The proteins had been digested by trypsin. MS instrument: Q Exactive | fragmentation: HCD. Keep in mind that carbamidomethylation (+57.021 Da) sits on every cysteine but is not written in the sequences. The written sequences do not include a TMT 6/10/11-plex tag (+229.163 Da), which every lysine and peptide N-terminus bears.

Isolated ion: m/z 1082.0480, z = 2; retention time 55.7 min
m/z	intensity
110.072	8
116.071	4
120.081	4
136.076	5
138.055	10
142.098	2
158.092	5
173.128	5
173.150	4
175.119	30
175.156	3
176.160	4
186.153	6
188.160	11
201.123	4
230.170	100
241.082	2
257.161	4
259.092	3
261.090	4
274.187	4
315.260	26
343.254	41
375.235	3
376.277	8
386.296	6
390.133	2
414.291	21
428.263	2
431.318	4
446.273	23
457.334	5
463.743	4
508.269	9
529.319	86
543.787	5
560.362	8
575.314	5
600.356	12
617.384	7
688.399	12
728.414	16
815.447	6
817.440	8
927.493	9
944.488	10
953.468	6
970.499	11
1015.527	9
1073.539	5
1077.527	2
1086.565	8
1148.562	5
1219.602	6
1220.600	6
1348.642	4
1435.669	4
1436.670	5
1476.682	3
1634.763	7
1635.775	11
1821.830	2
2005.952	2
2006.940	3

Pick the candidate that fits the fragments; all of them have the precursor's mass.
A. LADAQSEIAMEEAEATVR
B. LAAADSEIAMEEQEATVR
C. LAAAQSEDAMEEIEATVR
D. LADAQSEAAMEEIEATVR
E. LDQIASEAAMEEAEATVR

LADAQSEAAMEEIEATVR, candidate D. The matched b and y ions number 16 for A, 7 for B, 13 for C, 22 for D and 6 for E.

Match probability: 0.99
Peaks accounted for: y1-NH3 = 158.092, int TV-CO = 173.128, y1 = 175.119, int TV = 201.123, whole tag = 230.170, int EE-H2O = 241.082, y2-NH3 = 257.161, int EE = 259.092, int ME = 261.090, y2 = 274.187, a1 = 315.260, b1 = 343.254, y3 = 375.235, a2 = 386.296, int MEE = 390.133, b2 = 414.291, y4-H2O = 428.263, y4 = 446.273, b3 = 529.319, y5 = 575.314, b4 = 600.356, y6 = 688.399, b5 = 728.414, b6 = 815.447, y7 = 817.440, b7 = 944.488, b8 = 1015.527, precursor-NH3++ = 1073.539, y9 = 1077.527, b9 = 1086.565, y10 = 1148.562, y11 = 1219.602, y11 isotope = 1220.600, y12 = 1348.642, y13 = 1435.669, y13 isotope = 1436.670, y15 = 1634.763, y15 isotope = 1635.775